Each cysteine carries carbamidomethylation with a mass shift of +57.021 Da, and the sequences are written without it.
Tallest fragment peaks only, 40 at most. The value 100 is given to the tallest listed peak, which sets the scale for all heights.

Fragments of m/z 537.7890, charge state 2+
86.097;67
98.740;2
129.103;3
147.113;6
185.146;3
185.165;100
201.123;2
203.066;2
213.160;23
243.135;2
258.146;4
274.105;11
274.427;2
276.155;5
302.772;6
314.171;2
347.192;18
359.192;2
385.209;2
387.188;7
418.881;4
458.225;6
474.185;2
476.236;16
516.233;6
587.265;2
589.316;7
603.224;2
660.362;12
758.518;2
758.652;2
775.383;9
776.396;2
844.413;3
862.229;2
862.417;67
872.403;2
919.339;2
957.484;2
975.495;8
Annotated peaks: {"a2": 185.165, "y8": 862.417, "immonium L/I": 86.097, "b2": 213.160, "y3": 347.192, "y4": 476.236, "y6": 660.362, "internal SDA": 274.105, "y7": 775.383, "y9": 975.495, "y5": 589.316, "internal LSDA": 387.188, "y4-H2O": 458.225, "y1": 147.113, "y2": 276.155, "y2-H2O": 258.146, "y1-H2O": 129.103, "y8-H2O": 844.413, "internal LS": 201.123, "internal AIE": 314.171, "internal IE": 243.135, "internal SD": 203.066, "y9-H2O": 957.484, "internal AIEA": 385.209}
Proposed sequence: VLSDAIEAEK (high, 99%)
Mods: none; Molecular formula: C46H79N11O18; Calculated monoisotopic mass: 1073.5605 Da; Precursor mass error: +2.8 ppm; Share of listed intensity explained: 90%; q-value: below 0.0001; Neutral mass: 1073.563 Da; Stretches of unproven order: none

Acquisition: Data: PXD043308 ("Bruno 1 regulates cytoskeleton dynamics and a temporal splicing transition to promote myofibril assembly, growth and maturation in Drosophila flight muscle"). The biological source of the sample is Drosophila melanogaster. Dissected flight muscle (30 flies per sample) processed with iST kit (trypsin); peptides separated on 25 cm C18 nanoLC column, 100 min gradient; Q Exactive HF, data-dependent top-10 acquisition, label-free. Recorded for this sample: material: flight muscle. Digestion was done with trypsin. The spectra come from Q Exactive HF, and fragmentation was by HCD.